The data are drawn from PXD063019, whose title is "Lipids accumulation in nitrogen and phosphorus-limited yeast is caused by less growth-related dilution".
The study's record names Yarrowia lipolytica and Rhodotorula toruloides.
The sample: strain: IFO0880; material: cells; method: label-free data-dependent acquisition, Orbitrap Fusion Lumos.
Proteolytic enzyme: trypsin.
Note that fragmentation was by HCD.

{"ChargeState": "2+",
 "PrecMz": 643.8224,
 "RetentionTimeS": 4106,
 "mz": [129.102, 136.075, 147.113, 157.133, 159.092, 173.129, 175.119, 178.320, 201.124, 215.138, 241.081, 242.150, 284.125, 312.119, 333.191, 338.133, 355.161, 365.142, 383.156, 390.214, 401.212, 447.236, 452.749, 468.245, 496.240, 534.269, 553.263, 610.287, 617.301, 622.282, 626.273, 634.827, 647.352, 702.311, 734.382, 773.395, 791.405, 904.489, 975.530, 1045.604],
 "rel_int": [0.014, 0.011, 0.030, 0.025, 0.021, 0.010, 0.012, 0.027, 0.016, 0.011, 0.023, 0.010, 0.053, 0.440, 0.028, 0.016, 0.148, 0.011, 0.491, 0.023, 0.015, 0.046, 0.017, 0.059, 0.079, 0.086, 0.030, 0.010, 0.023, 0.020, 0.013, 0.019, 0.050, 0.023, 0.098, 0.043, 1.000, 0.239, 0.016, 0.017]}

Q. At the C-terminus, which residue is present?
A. K, that is, lysine.

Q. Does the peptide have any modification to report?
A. Reportable modification: yes; cyclisation to pyroglutamate on the N-terminus.

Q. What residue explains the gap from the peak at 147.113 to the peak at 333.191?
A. Gap 186.078: tryptophan (W), residue mass 186.079.

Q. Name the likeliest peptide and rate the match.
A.
1. (pyro)-QEAAIGSLSGGWK: 0.99

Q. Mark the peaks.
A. 147.113 = y1+, 333.191 = y2+, 390.214 = y3+, 447.236 = y4+, 534.269 = y5+, 647.352 = y6+, 734.382 = y7+, 791.405 = y8+, 904.489 = y9+, 452.749 = y9++, 975.530 = y10+, 241.081 = b2+, 312.119 = b3+, 383.156 = b4+, 496.240 = b5+, 553.263 = b6+, 129.102 = y1-H2O+, 773.395 = y8-H2O+, 365.142 = b4-H2O+, 622.282 = b7-H2O+, 284.125 = a3+, 355.161 = a4+, 468.245 = a5+, 173.129 = internal SL-CO, 201.124 = internal SL, 242.150 = internal AIG, 159.092 = immonium W

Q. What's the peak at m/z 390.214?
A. Assignment for m/z 390.214: y3+, i.e. the last 3 residues (GWK), charge 1+.

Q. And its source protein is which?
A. Elongation factor 3 (Rt10032_c08g3424, A0A511KGA9, Rhodotorula toruloides), residues 569 to 581; number of other genes with the same peptide: 2.